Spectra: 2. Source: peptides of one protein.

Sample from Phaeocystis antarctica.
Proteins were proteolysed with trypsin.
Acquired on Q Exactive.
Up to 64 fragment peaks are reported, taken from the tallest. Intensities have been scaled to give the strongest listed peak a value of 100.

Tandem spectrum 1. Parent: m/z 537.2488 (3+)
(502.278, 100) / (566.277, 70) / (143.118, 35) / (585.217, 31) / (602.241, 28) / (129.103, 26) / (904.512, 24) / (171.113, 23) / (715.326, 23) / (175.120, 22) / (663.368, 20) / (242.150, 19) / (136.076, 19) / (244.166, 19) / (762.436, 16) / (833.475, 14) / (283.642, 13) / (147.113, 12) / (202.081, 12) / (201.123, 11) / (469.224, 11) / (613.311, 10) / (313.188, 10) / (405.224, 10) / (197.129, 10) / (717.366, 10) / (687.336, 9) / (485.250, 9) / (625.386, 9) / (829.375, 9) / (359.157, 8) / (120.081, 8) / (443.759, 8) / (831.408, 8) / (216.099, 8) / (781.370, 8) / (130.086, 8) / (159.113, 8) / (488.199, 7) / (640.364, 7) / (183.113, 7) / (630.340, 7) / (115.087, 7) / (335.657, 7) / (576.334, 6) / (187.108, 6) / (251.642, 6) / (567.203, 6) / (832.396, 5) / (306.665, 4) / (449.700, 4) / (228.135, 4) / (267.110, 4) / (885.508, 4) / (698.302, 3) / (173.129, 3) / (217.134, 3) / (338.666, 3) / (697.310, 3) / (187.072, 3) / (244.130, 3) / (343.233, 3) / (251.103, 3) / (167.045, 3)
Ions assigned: 120.081 is immonium F, 175.120 is y1, 244.130 is b2, 251.642 is y4-CH4SO^2, 283.642 is y4^2, 359.157 is b3, 405.224 is y3-CH4SO, 449.700 is b8-H2O^2, 469.224 is y3, 488.199 is b4, 502.278 is y4-CH4SO, 566.277 is y4, 585.217 is b5-NH3, 602.241 is b5, 630.340 is y5-CH4SO, 687.336 is a6, 697.310 is b6-H2O, 698.302 is b6-NH3, 715.326 is b6, 717.366 is y6-CH4SO, 781.370 is y6, 829.375 is b7, 831.408 is y7-CH4SO
Top candidate: KDDENINSQPFM(ox)R, 0.99

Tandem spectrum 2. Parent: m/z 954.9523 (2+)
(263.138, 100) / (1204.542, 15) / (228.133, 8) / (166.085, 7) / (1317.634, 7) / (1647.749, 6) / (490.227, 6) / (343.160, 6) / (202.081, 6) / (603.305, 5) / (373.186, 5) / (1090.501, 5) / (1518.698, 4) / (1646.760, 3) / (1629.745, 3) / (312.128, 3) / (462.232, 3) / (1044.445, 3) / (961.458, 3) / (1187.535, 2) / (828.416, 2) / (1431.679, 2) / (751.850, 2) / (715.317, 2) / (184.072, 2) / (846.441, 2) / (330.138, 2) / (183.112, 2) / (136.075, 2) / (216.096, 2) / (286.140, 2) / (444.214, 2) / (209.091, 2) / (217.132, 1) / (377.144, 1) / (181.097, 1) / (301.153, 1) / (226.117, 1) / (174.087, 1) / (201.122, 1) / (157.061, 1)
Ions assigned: 166.085 is y1, 174.087 is internal NS-CO, 184.072 is internal NS-H2O, 202.081 is internal NS, 216.096 is internal SQ, 226.117 is internal QP, 228.133 is b3, 263.138 is y2, 286.140 is internal GLD, 312.128 is internal NSQ-H2O, 330.138 is internal NSQ, 343.160 is b4, 373.186 is y3-H2O, 462.232 is a5, 490.227 is b5, 603.305 is b6, 828.416 is b8-H2O, 961.458 is b9, 1090.501 is b10, 1204.542 is b11, 1317.634 is b12, 1431.679 is b13, 1518.698 is b14, 1629.745 is b15-NH3, 1646.760 is b15
Top candidate: GGLDFLKDDENINSQPF, 0.99

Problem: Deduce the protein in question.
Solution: Ribulose bisphosphate carboxylase large chain (rbcL, G9FID8).

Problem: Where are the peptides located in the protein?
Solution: GGLDFLKDDENINSQPF (199-215), KDDENINSQPFMR (205-217).

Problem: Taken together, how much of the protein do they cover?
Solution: 4% (19 of 488 residues).